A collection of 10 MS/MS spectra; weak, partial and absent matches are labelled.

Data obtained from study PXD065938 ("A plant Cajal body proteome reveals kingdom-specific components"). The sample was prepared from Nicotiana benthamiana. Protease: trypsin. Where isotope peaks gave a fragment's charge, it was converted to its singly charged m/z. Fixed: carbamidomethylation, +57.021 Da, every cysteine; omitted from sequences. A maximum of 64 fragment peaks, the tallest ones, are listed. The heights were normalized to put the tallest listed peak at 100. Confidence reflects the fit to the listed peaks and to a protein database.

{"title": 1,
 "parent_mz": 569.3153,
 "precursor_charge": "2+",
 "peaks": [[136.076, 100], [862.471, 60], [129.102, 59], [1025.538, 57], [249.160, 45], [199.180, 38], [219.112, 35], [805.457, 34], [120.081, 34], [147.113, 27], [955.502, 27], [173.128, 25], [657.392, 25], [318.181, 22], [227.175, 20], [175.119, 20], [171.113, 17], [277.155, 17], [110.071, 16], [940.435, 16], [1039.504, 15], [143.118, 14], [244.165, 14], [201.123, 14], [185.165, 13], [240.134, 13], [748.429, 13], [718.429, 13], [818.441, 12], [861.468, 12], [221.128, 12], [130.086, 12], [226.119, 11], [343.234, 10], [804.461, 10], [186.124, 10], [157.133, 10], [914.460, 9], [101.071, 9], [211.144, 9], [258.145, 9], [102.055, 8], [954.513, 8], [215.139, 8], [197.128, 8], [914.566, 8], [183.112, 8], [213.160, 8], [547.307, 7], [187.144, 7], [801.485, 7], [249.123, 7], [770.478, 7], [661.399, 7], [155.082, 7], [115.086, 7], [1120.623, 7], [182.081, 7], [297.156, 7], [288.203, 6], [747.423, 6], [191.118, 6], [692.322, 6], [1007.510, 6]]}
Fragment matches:
y1 +K 147.113
y5 547.307
y7 +SL 747.423
y8 +N 861.468
b2 +IY 277.155
y1-H2O 129.102
y1-NH3 130.086
y9-NH3 1007.510
a2 249.160
Y immonium 136.076
Sequence: IYNSLDLATK - low

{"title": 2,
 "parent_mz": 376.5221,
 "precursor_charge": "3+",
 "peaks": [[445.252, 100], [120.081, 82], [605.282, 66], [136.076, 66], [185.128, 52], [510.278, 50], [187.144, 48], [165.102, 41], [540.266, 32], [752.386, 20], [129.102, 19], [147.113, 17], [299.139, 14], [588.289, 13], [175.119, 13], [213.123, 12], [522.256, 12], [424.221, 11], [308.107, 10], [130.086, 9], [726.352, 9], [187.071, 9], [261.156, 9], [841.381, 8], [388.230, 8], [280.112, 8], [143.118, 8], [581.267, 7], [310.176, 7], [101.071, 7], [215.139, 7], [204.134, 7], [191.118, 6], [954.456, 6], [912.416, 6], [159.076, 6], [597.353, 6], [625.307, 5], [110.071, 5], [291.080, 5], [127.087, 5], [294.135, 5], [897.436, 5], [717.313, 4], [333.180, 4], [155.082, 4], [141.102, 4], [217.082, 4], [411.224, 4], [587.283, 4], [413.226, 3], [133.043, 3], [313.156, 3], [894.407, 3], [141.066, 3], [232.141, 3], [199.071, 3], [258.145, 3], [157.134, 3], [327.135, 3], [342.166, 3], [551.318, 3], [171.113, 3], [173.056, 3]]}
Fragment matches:
y1 +R 175.119
y3 +TH 413.226
y4 +P 510.278
y5 +D 625.307
y5^2+ 313.156
y6 +T 726.352
y7 +D 841.381
y8 +A 912.416
b2 +TL 215.139
y8-H2O 894.407
a2 187.144
H immonium 110.071
Sequence: TLADTDPTHR picked at isotope +1 - very high
Chemical formula: C46H75N15O18
Calculated mass: 1125.5415 Da
Matched intensity: 18%
Bonds covered: 7 of 9
Order not shown by the fragments: T1-L2, T8-H9

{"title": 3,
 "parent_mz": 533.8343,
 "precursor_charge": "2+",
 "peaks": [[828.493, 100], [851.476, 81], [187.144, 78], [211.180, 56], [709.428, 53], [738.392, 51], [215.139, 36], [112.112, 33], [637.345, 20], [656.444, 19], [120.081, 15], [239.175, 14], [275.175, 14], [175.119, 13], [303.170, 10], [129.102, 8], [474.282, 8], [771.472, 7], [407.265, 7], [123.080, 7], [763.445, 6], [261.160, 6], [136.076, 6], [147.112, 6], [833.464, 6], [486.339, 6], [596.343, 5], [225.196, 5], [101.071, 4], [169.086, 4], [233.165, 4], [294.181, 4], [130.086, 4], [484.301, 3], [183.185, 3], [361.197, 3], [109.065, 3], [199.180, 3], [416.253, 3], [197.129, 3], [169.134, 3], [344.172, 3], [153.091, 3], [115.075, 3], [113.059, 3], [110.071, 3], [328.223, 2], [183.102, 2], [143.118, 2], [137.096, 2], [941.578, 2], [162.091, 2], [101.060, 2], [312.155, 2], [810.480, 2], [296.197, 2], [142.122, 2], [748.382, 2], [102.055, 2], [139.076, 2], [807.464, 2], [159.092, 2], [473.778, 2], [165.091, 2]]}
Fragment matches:
y1 +R 175.119
y4 +LVV 486.339
y6 +GL 656.444
y7 +D 771.472
y8 +G 828.493
y9 +L 941.578
b2 +(+26)-VL 239.175
b3 +G 296.197
y8-H2O 810.480
a2 211.180
Sequence: (+26)-VLGDGLLVVR - moderate

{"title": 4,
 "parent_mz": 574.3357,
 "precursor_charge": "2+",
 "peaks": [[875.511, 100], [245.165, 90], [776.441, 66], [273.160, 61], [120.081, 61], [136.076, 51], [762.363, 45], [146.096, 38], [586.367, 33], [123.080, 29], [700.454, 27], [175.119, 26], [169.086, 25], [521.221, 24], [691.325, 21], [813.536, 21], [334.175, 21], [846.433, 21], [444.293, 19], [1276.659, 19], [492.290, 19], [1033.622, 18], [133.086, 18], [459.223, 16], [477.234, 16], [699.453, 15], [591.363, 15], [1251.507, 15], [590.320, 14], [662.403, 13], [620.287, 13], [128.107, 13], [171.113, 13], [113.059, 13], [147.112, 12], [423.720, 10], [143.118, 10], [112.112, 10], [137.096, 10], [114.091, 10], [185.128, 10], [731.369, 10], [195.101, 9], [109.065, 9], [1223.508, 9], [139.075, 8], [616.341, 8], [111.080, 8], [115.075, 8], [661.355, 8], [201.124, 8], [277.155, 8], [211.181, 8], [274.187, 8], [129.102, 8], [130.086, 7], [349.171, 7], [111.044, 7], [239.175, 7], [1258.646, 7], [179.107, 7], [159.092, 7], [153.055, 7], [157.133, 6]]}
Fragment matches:
y1 +R 175.119
y4 +GFL 492.290
y5 +V 591.363
y6 +A 662.403
y7 +N 776.441
y8 +V 875.511
b2 +(+26)-VF 273.160
a2 245.165
F immonium 120.081
Sequence: (+26)-VFVNAVGFLR - moderate

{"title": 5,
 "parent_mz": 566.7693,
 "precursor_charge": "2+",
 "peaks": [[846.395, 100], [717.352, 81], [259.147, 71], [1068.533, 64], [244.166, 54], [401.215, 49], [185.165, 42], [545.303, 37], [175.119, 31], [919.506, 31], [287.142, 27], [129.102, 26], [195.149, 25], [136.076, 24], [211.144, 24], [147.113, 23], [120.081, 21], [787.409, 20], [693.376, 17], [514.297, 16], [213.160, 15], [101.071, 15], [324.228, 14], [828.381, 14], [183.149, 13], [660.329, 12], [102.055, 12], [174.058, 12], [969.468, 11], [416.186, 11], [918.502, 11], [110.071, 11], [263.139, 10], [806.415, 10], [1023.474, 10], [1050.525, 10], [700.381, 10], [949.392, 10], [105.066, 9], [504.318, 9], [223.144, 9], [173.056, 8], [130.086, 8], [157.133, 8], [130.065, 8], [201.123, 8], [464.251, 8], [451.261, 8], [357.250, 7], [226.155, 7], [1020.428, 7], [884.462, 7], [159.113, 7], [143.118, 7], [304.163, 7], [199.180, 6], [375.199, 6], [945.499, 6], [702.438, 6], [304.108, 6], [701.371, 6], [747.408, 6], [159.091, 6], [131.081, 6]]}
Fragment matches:
y1 +R 175.119
y2 +E 304.163
y3 +A 375.199
y5 +GL 545.303
y6 +D 660.329
y7 +G 717.352
y8 +E 846.395
b1 +(ac)-M 174.058
b2 +L 287.142
b3 +E 416.186
y8-H2O 828.381
a2 259.147
E immonium 102.055
Sequence: (ac)-MLEGDGLAER - high
Chemical formula: C46H77N13O18S
Calculated mass: 1131.5230 Da
Matched intensity: 35%
Bonds covered: 8 of 9
Order not shown by the fragments: G6-L7

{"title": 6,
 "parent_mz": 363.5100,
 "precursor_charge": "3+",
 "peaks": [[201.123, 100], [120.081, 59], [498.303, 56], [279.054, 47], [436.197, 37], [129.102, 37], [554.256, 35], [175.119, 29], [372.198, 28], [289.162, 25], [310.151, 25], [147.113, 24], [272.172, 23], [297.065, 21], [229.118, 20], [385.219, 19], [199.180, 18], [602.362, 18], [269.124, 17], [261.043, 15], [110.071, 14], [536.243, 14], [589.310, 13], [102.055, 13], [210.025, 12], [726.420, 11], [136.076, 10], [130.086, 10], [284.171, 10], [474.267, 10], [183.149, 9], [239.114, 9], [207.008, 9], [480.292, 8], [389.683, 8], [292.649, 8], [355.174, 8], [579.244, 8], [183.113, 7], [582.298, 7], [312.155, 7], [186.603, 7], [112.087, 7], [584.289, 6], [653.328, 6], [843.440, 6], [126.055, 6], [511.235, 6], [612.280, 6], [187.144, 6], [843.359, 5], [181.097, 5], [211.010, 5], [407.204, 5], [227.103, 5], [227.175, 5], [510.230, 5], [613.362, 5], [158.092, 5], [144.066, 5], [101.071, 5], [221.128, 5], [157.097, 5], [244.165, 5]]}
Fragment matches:
y1 +R 175.119
y2 +N 289.162
y3 +M(ox) 436.197
b4 554.256
b5 +V 653.328
y1-NH3 158.092
y3-CH4SO 372.198
b2-H2O 310.151
b3-H2O 407.204
b4-H2O 536.243
a1 144.066
E immonium 102.055
R-NH3 immonium 112.087
Sequence: (ac)-ERPEVM(ox)NR - moderate

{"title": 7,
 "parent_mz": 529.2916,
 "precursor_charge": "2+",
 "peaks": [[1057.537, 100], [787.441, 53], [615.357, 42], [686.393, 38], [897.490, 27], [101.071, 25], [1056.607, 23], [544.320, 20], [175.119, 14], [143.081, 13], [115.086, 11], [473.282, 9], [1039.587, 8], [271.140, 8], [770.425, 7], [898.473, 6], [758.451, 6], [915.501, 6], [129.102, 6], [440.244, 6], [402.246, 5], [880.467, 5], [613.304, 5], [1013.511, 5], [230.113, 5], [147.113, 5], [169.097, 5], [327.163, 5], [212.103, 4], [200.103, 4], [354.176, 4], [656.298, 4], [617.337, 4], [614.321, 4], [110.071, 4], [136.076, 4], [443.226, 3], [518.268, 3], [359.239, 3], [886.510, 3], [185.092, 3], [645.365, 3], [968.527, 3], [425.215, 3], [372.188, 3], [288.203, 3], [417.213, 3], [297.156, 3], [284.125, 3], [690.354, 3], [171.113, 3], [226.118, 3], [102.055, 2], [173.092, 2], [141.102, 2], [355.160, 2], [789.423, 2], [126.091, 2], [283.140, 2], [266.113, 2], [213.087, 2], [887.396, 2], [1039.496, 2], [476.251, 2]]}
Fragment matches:
y1 +R 175.119
y2 +I 288.203
y3 +A 359.239
y4 +N 473.282
y5 +A 544.320
y6 +A 615.357
y7 +A 686.393
y8 +T 787.441
y9 +Q 915.501
b2 +AA 143.081
b3 +Q 271.140
b4 +T 372.188
b5 +A 443.226
y9-H2O 897.490
y9-NH3 898.473
y10-H2O 968.527
b4-H2O 354.176
b4-NH3 355.160
b5-H2O 425.215
a2 115.086
internal TA 173.092
internal AQ 200.103
internal QT-H2O 212.103
internal QT 230.113
Q immonium 101.071
Sequence: AAQTAAANAIR - very high
Chemical formula: C43H76N16O15
Calculated mass: 1056.5676 Da
Matched intensity: 55%
Bonds covered: 9 of 10
Protein: Small ribosomal subunit protein uS11c (rps11, Q3C1M2)
Order not shown by the fragments: none

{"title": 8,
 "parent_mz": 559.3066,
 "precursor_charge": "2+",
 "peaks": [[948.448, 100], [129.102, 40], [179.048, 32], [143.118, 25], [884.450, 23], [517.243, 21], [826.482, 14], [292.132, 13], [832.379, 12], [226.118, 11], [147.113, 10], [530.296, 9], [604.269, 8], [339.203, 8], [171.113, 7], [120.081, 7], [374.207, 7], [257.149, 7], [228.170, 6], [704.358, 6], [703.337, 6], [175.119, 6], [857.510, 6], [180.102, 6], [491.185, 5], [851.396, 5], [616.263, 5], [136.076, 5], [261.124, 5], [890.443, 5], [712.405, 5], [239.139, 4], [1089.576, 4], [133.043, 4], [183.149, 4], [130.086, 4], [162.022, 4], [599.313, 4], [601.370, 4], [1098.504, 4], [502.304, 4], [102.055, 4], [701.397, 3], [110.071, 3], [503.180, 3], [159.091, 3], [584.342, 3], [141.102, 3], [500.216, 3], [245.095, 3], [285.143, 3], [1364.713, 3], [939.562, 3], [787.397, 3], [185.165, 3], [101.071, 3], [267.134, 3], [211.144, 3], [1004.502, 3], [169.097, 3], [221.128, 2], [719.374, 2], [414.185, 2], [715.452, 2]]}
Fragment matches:
y1 +C 179.048
y2 +I 292.132
y4 +PQ 517.243
y7 +PYL 890.443
b2 +VK 228.170
b5 +PYL 601.370
b7 +PQ 826.482
b8 +I 939.562
y4-NH3 500.216
b2-NH3 211.144
b5-NH3 584.342
internal LPQ 339.203
internal PYL 374.207
internal KPYL 502.304
internal PYLPQI 712.405
Q immonium 101.071
C(cam) immonium 133.043
Y immonium 136.076
Sequence: VKPYLPQIC - very high
Chemical formula: C52H84N12O13S
Calculated mass: 1116.6002 Da
Matched intensity: 27%
Bonds covered: 4 of 8
Order not shown by the fragments: V1-K2, P3-L5, P6-Q7

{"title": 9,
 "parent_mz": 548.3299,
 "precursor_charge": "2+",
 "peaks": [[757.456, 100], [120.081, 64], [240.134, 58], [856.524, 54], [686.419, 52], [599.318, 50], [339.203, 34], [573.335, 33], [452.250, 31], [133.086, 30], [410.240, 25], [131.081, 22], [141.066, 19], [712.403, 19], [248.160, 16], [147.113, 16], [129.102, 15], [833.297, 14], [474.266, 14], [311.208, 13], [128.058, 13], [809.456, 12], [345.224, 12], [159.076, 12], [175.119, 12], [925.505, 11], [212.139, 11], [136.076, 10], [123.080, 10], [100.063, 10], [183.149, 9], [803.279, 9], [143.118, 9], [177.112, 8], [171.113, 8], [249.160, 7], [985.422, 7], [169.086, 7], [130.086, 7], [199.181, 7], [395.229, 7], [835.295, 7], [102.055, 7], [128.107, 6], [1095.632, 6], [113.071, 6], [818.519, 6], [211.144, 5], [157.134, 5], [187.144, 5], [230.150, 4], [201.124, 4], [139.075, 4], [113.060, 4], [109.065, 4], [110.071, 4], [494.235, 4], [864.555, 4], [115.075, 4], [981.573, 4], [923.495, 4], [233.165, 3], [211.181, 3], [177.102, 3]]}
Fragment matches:
y1 +R 175.119
y3 +GL 345.224
y4 +E 474.266
y5 +V 573.335
y6 +L 686.419
y7 +A 757.456
y8 +V 856.524
b2 +(+26)-GG 141.066
b3 +V 240.134
b4 +V 339.203
b5 +A 410.240
a2 113.071
a3 212.139
a4 311.208
internal VA-CO 143.118
internal VA 171.113
E immonium 102.055
Sequence: (+26)-GGVVALVEGLR - high
Calculated mass: 1094.6448 Da
Matched intensity: 47%
Bonds covered: 8 of 10
Order not shown by the fragments: G1-G2, G9-L10

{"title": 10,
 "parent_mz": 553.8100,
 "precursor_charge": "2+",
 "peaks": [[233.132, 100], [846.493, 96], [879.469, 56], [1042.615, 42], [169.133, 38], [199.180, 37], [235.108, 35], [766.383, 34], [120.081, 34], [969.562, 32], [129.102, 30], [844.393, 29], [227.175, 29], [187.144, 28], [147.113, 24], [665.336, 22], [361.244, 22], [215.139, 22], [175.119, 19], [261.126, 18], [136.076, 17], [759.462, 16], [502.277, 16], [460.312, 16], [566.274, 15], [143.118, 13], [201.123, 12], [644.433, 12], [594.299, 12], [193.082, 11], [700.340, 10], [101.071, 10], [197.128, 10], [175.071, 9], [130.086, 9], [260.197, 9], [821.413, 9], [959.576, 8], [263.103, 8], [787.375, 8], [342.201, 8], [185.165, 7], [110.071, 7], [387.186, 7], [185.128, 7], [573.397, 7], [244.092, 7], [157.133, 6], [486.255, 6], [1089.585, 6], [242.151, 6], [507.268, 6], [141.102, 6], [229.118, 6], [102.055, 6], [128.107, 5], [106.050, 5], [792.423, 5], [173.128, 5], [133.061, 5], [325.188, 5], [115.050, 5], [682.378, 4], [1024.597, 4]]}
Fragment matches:
y1 +K 147.113
y2 +L 260.197
y3 +T 361.244
y4 +V 460.312
y5 +I 573.397
y6 +A 644.433
y7 +D 759.462
y8 +S 846.493
y9 +I 959.576
b2 +M(ox)I 261.126
y1-H2O 129.102
y1-NH3 130.086
b2-CH4SO 197.128
b7-CH4SO 682.378
a2 233.132
internal ISDA 387.186
Sequence: M(ox)ISDAIVTLK - very high
Chemical formula: C48H87N11O16S
Calculated mass: 1105.6053 Da
Matched intensity: 35%
Bonds covered: 9 of 9
Order not shown by the fragments: none